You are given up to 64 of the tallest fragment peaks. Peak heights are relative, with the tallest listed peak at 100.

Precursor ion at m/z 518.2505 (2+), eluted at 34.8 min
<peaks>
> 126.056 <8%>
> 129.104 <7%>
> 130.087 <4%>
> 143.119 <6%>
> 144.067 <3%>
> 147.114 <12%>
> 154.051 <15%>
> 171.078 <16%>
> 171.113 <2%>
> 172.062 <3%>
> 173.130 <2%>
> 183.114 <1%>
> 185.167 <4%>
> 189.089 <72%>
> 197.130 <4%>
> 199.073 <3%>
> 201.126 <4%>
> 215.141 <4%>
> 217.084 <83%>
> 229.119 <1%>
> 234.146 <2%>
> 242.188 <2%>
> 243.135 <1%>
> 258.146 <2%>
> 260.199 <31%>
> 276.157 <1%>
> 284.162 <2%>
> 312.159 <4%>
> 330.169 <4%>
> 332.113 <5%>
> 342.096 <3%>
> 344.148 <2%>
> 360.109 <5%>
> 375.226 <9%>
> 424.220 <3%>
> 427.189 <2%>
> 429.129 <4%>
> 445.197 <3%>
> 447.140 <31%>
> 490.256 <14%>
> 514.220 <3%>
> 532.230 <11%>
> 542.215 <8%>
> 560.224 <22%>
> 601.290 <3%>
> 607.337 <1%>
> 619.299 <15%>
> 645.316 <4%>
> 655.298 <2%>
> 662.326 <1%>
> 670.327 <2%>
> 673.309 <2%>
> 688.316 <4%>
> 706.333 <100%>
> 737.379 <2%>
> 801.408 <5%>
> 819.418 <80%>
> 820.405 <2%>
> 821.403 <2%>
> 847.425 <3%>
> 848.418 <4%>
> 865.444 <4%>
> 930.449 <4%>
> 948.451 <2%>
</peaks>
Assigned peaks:
m/z 706.333: y(6)
m/z 217.084: b(2)
m/z 819.418: y(7)
m/z 189.089: a(2)
m/z 447.140: internal-SEDD
m/z 260.199: y(2)
m/z 619.299: y(5)
m/z 490.256: y(4)
m/z 147.114: y(1)
m/z 375.226: y(3)
m/z 129.104: y(1)-H2O
m/z 360.109: internal-EDD
m/z 801.408: y(7)-H2O
m/z 332.113: internal-SED
m/z 688.316: y(6)-H2O
m/z 215.141: internal-EI-CO
m/z 201.126: internal-IS
m/z 930.449: y(8)-H2O
m/z 312.159: b(3)-H2O
m/z 330.169: b(3)
m/z 130.087: y(1)-NH3
m/z 601.290: y(5)-H2O
m/z 199.073: b(2)-H2O
m/z 445.197: internal-ISED
m/z 342.096: internal-EDD-H2O
m/z 344.148: internal-DDI
m/z 173.130: internal-IS-CO
m/z 242.188: y(2)-H2O
m/z 183.114: internal-IS-H2O
m/z 229.119: internal-DI
m/z 243.135: internal-EI
Potential peptides:
1) SEISEDDIK (0.99)
Formula: C42H70N10O20; Precursor mass error: +9.3 ppm; Intensity explained: 78%; Bonds covered: 7 of 8

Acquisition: Enzyme: trypsin. MS2 spectra: HCD, acquired on Orbitrap Fusion Lumos.